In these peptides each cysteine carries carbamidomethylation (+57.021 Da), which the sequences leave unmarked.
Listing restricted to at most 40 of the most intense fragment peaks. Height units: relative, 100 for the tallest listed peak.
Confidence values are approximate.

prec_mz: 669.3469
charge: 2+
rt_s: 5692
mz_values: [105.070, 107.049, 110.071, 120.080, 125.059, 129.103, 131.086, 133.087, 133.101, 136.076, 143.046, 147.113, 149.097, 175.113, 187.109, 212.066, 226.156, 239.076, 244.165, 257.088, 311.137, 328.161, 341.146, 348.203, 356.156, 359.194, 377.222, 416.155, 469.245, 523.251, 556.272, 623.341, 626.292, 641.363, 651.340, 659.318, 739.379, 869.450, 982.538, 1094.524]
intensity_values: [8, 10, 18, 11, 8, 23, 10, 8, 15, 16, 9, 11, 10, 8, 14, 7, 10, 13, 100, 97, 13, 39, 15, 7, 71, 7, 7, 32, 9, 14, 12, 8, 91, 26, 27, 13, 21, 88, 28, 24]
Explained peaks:
y1 +K 147.11
y2 +P 244.17
y3 +D 359.19
y5 +HY 659.32
y7 +PI 869.45
y8 +L 982.54
b2 +(fo)-GG 143.05
b3 +N 257.09
b4 +V 356.16
b5 +L 469.25
b10 1094.52
y1-H2O 129.10
y2-H2O 226.16
b3-H2O 239.08
a4 328.16
internal-PIH 348.20
internal-HYD 416.16
internal-PIHYD 626.29
imm. H 110.07
imm. Y 136.08
Proposed sequence: (fo)-GGNVLPIHYDPK
Certainty: 0.80
Measured neutral mass: 1336.679 Da

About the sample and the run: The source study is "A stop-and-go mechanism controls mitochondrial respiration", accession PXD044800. Organism(s): Saccharomyces cerevisiae. The proteins underwent trypsin digestion. Instrument of acquisition: Orbitrap Exploris 480.